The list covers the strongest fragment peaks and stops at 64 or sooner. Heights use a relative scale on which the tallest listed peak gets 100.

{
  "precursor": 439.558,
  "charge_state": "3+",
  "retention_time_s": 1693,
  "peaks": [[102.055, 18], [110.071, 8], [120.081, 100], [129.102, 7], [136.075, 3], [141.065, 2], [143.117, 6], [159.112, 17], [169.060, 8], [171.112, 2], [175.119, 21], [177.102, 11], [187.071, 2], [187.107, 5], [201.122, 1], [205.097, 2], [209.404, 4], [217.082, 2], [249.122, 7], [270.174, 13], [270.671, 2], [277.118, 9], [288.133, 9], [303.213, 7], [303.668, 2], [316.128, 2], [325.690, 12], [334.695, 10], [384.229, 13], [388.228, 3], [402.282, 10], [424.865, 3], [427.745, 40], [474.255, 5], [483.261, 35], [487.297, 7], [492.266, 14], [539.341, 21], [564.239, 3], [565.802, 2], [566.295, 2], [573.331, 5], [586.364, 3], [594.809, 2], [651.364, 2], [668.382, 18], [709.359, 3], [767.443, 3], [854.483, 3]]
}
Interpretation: EGFESVEHVKR
ID confidence: 99%
Other contenders: n/a
Elemental formula: C57H89N17O19
Theoretical neutral mass: 1315.6521 Da
Share of listed intensity explained: 85%
Precursor neutral mass: 1315.652 Da
Order not fixed by the main ion series: E1-G2
Explained peaks: 102.055 -> a(1), 110.071 -> imm H, 120.081 -> imm F, 159.112 -> int SV-CO, 169.060 -> b(2)-H2O, 175.119 -> y(1), 177.102 -> int GF-CO, 187.071 -> b(2), 187.107 -> int SV, 205.097 -> int GF, 217.082 -> int ES, 249.122 -> int FE-CO, 270.174 -> y(4)++, 277.118 -> int FE, 303.213 -> y(2), 316.128 -> b(3)-H2O, 325.690 -> y(5)-H2O++, 334.695 -> y(5)++, 384.229 -> y(6)++, 402.282 -> y(3), 427.745 -> y(7)++, 483.261 -> y(8)-H2O++, 492.266 -> y(8)++, 539.341 -> y(4), 565.802 -> y(9)++, 668.382 -> y(5), 767.443 -> y(6), 854.483 -> y(7)

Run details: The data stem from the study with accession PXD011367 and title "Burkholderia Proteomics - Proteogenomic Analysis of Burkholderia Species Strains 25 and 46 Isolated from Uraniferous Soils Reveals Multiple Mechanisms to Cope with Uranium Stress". Taxon: Burkholderia sp. H5.7(2011). Sample details: strain: SRS-46; genome: SAMN08567954; material: cells; treatment: untreated (no uranium); dose: 0 µM uranium; time: 1 day; medium: 4 M medium with 0.04% yeast extract. The sample was digested using trypsin. For these measurements the instrument was Q Exactive.